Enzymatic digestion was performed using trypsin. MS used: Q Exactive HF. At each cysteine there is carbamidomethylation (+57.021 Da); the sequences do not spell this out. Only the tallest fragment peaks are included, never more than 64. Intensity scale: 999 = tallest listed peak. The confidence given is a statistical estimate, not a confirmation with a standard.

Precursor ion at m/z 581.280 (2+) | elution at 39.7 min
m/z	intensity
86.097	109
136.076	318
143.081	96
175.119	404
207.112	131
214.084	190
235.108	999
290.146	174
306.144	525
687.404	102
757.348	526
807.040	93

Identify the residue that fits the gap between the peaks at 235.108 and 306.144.
A difference of 71.036 is observed; it matches alanine (A), residue mass 71.037.

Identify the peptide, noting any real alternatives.
YAAVPGTPDDR
Estimated confidence: 99%

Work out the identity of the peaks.
136.08 Imm-Y
143.08 int. AA
175.12 y1
207.11 a2
235.11 b2
290.15 y2
306.14 b3
757.35 y7

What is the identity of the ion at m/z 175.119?
m/z 175.119 represents y1, namely the last residue (R), charge 1+.